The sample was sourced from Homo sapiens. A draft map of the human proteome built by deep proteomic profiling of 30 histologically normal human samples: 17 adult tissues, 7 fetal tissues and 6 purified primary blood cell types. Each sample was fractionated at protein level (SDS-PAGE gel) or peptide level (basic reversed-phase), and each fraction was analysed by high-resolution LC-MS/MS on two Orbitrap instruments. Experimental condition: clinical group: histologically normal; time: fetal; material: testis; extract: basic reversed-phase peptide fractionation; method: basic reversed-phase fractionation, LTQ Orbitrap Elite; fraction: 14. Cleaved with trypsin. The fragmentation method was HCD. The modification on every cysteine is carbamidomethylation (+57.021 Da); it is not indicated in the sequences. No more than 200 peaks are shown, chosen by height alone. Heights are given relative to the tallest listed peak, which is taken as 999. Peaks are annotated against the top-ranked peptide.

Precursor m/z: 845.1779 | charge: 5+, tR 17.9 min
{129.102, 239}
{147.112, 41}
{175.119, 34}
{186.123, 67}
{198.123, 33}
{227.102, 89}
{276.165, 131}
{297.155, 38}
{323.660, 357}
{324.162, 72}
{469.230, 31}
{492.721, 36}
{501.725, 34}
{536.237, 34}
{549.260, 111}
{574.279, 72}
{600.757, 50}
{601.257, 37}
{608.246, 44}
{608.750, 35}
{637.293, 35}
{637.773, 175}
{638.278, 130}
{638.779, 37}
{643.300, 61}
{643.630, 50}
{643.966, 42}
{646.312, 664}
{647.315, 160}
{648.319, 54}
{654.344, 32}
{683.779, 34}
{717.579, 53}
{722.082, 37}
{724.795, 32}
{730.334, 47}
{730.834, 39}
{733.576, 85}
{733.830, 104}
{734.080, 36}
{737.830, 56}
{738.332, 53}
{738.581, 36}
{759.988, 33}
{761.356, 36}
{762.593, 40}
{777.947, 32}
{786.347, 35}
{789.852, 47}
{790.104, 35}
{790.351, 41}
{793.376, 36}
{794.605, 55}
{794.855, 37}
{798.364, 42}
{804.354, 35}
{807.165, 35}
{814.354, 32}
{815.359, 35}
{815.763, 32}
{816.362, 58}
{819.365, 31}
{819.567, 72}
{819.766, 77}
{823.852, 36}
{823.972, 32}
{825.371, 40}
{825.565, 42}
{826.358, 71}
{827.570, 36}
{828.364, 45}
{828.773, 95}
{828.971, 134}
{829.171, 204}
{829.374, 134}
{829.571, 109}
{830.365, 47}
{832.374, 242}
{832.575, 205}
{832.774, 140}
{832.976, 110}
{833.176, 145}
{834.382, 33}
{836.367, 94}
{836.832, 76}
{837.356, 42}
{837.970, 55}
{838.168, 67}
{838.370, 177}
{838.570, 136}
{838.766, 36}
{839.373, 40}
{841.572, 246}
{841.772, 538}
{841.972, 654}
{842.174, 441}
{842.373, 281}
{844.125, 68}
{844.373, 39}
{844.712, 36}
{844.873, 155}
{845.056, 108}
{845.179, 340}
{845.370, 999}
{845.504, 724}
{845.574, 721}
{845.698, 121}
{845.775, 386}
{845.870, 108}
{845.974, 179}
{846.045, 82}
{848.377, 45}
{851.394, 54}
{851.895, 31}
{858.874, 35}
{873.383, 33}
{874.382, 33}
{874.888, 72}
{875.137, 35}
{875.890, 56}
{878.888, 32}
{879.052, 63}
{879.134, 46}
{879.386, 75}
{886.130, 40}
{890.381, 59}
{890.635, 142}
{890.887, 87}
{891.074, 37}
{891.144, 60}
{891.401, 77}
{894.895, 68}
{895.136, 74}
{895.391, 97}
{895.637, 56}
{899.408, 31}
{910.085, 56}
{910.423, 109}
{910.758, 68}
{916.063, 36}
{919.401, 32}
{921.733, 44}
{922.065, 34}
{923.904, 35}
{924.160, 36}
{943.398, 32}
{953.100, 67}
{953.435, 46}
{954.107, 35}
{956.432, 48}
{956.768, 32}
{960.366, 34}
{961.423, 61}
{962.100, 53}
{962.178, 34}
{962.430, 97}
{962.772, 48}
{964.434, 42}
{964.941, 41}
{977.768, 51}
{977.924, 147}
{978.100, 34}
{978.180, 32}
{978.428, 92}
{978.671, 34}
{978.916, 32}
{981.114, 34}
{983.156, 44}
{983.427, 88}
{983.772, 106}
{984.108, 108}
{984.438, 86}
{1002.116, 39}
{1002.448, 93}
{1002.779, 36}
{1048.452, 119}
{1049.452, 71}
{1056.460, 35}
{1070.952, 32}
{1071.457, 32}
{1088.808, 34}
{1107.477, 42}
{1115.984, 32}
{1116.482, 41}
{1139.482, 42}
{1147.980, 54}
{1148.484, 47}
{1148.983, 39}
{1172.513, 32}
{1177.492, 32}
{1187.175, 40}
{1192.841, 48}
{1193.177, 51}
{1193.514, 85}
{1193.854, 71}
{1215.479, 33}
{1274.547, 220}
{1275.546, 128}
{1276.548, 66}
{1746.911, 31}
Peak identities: 175.119 -> y1 +R; 276.165 -> y2 +T; 549.260 -> y5 +GSE; 646.312 -> y6 +P; 323.660 -> y6 2+; 832.374 -> y8 +GE; 961.423 -> y9 +E; 1048.452 -> y10 +S; 1177.492 -> y11 +E; 1274.547 -> y12 +P; 637.773 -> y12 2+; 730.334 -> y14 2+ +GK; 794.855 -> y15 2+ +E; 851.394 -> y16 2+ +I; 964.434 -> y18 2+ +PE; 643.300 -> y18 3+; 891.074 -> y25 3+; 910.085 -> y26 3+ +G; 953.100 -> y27 3+ +E; 1002.116 -> y28 3+ +M[Oxidation]; 819.365 -> y38 5+; 1002.448 -> b9; 501.725 -> b9 2+; 1147.980 -> b21 2+; 921.733 -> b25 3+; 983.427 -> b27 3+ +GK; 1192.841 -> b33 3+; 814.354 -> y8-H2O; 815.359 -> y8-NH3; 943.398 -> y9-H2O; 786.347 -> y15-NH3 2+; 297.155 -> b3-H2O; 798.364 -> b7-H2O; 492.721 -> b9-H2O 2+; 536.237 -> b10-H2O 2+; 600.757 -> b11-H2O 2+; 1139.482 -> b21-NH3 2+; 841.572 -> precursor-H2O 5+; 841.772 -> precursor-NH3 5+; 845.179 -> precursor 5+; 469.230 -> int PEIE; 654.344 -> int PEIEGK; 324.162 -> y6 2+ isotope; 601.257 -> b11-H2O 2+ isotope; 638.278 -> y12 2+ isotope; 638.779 -> y12 2+ 2nd isotope; 643.630 -> y18 3+ isotope; 643.966 -> y18 3+ 2nd isotope; 647.315 -> y6 isotope; 648.319 -> y6 2nd isotope; 730.834 -> y14 2+ isotope; 819.567 -> y38 5+ isotope; 819.766 -> y38 5+ 2nd isotope; 841.972 -> precursor-NH3 5+ isotope; 842.174 -> precursor-NH3 5+ 2nd isotope; 842.373 -> precursor-NH3 5+ 3rd isotope; 851.895 -> y16 2+ isotope; 891.401 -> y25 3+ isotope; 910.423 -> y26 3+ isotope; 910.758 -> y26 3+ 2nd isotope; 922.065 -> b25 3+ isotope; 953.435 -> y27 3+ isotope; 964.941 -> y18 2+ isotope; 1049.452 -> y10 isotope; 1148.484 -> b21 2+ isotope; 1148.983 -> b21 2+ 2nd isotope; 1193.177 -> b33 3+ isotope; 1193.514 -> b33 3+ 2nd isotope; 1193.854 -> b33 3+ 3rd isotope; 1275.546 -> y12 isotope; 1276.548 -> y12 2nd isotope
Peptide call: EGKSEREGESEM[Oxidation]EGGSEREGKPEIEGKPESEGEPGSETR
Chance of being right: 0.90
Modifications: oxidation on M12 | Chemical formula: C167H269N51O75S | Error: +0.2 ppm | Intensity explained: 42% | Cleavages seen: 19 of 38 | Protein's organism: Homo sapiens | Residues whose order the peaks leave open: G2-E9, S10-E11, G15-K21, P22-E23, G26-K27, G32-E33, G35-E37